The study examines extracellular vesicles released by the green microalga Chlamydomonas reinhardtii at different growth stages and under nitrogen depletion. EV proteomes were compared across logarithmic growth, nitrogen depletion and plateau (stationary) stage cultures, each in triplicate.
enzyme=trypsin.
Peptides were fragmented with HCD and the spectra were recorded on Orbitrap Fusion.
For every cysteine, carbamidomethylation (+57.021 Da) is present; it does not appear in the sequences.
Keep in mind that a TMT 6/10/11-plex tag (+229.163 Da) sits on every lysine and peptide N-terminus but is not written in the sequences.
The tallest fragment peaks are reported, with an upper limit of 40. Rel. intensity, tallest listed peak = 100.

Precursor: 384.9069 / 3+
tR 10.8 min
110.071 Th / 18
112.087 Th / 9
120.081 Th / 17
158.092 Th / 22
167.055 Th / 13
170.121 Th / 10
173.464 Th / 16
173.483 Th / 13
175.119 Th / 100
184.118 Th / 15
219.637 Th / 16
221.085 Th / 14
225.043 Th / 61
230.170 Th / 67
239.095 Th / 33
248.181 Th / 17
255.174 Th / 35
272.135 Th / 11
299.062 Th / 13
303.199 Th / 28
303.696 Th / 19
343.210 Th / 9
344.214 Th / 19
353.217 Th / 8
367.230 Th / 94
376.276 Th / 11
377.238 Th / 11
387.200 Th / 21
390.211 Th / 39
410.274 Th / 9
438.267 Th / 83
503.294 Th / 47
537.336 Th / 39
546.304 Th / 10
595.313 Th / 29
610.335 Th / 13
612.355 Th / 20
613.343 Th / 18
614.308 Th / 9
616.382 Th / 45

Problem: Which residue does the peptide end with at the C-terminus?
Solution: R, arginine.

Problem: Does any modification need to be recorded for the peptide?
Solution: None to report.

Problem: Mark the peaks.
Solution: [(175.119, "y1"), (390.211, "y3"), (503.294, "y4"), (616.382, "y5"), (367.230, "b1"), (184.118, "b1(2+)"), (438.267, "b2"), (219.637, "b2(2+)"), (537.336, "b3"), (158.092, "y1-NH3"), (272.135, "y2-NH3"), (410.274, "a2"), (110.071, "Imm-H"), (112.087, "Imm-R-NH3"), (230.170, "whole tag")]

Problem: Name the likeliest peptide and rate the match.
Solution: HAVLLTNR, 99%

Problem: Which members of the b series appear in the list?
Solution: b1, b2 and b3.